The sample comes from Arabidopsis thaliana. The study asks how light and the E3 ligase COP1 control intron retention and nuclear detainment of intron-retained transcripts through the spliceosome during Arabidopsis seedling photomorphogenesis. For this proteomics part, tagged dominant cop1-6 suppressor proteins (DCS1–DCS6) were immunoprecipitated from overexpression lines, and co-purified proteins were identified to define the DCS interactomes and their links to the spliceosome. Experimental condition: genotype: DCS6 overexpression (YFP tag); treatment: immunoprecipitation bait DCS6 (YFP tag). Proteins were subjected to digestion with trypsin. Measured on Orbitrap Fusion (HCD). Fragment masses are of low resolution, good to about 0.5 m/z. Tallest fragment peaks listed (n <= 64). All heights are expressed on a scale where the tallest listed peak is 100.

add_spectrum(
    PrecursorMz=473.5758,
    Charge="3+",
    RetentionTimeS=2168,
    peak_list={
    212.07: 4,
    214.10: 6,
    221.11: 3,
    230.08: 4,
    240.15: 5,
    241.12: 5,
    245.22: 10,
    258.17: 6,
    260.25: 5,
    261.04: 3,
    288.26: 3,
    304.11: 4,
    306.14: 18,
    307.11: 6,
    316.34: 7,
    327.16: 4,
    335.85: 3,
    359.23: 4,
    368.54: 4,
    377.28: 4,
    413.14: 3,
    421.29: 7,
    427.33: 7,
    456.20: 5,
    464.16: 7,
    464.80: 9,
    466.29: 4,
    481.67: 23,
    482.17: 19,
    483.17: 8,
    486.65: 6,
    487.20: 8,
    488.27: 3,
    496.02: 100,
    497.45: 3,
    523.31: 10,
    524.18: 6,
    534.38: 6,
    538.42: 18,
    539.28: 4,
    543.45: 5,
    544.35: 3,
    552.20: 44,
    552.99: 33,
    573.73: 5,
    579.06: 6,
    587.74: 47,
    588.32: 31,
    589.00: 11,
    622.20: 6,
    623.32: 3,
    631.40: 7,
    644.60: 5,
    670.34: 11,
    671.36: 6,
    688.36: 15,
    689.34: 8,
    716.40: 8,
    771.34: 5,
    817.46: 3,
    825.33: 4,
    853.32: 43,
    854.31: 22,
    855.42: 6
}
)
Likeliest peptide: SDRNNEHHLALL
Conf.: 0.99
PTMs: none | Molecular formula: C59H95N21O20 | Monoisotopic mass: 1417.7062 Da | Precursor error: -0.5 ppm | Bonds covered: 6 of 11 | Specificity: one end was not made by the enzyme | Order not fixed by the main ion series: S1-R3, N4-E6
Fragment assignments:
* 245.22 = y_2
* 359.23 = b_3
* 464.80 = y_8-H2O 2+
* 496.02 = b_8 2+
* 552.20 = b_9 2+
* 587.74 = b_10 2+
* 716.40 = b_6
* 853.32 = b_7
* 854.31 = b_7 isotope